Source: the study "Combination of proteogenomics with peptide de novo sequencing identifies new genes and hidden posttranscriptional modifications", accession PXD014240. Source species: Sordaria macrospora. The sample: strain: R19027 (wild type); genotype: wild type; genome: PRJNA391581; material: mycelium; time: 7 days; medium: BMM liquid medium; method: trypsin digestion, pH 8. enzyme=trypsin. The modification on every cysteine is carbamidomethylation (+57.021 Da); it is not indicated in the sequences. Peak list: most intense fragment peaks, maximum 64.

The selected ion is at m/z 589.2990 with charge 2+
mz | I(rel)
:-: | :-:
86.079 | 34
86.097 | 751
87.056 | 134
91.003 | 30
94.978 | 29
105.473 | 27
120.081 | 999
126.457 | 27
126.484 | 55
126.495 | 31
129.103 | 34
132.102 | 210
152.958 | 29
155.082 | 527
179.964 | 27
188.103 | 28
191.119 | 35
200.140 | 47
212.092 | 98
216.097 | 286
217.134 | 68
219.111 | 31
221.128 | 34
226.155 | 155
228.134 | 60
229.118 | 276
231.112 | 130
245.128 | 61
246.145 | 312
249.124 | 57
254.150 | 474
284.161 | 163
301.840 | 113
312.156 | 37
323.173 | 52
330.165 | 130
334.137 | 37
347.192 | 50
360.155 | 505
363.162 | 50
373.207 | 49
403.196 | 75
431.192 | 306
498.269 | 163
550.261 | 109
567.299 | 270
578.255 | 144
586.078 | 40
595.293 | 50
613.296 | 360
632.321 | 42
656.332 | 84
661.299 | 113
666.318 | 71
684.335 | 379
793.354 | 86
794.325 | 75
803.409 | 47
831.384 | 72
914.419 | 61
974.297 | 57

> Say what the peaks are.
| m/z | ion |
|---|---|
| 86.10 | L/I immonium |
| 87.06 | N immonium |
| 120.08 | F immonium |
| 132.10 | y1 |
| 155.08 | b2 |
| 188.10 | internal-TN-CO |
| 191.12 | internal-AF-CO |
| 216.10 | internal-TN |
| 217.13 | internal-PF-CO |
| 219.11 | internal-AF |
| 221.13 | internal-FT-CO |
| 226.16 | a3 |
| 228.13 | y2-H2O |
| 229.12 | y2-NH3 |
| 231.11 | internal-FT-H2O |
| 245.13 | internal-PF |
| 246.15 | y2 |
| 249.12 | internal-FT |
| 254.15 | b3 |
| 330.17 | y3-NH3 |
| 334.14 | internal-FDA |
| 347.19 | y3 |
| 360.16 | internal-PFD |
| 431.19 | internal-PFDA |
| 498.27 | b5 |
| 595.29 | b6-H2O |
| 613.30 | b6 |
| 666.32 | b7-H2O |
| 684.34 | b7 |

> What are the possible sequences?
PGVPFDAFTNL
Assignment confidence: 0.99

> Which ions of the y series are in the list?
y1, y2 and y3.

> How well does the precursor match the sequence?
The expected m/z is 589.2980, making the error +1.6 ppm.